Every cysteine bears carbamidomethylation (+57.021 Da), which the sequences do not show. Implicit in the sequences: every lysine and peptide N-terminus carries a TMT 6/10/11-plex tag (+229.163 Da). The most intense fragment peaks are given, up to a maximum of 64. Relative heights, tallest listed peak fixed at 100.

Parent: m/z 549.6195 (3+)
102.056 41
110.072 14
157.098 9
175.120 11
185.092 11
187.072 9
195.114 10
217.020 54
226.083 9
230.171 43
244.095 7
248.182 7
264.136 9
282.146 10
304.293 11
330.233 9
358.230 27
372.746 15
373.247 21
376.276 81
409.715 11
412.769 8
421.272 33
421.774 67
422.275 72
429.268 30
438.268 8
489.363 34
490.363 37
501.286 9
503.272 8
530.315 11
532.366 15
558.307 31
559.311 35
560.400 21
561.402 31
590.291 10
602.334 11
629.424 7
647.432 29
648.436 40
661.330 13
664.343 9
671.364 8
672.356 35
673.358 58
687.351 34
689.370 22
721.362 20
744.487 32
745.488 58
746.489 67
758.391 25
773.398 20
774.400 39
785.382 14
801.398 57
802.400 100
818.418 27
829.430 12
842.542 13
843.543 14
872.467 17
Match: EAAADAAPGPSASFR
Confidence in the match: 0.90
Mods: only the fixed ones
Chemical formula: C68[13C]4H112N19[15N]O24
Mass error: +6.3 ppm
Taxon: Rattus norvegicus
Identified fragments: 175.120 [y1] | 664.343 [y6] | 721.362 [y7] | 818.418 [y8] | 409.715 [y8²⁺] | 501.286 [b3] | 687.351 [b5] | 758.391 [b6] | 829.430 [b7] | 801.398 [y8-NH3] | 102.056 [E immonium] | 230.171 [tag ion]

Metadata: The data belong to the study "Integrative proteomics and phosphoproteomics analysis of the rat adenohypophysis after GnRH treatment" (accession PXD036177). Species sampled: Rattus norvegicus. Digestion enzyme: trypsin. Fragmentation was carried out by HCD, with Q Exactive HF as the instrument.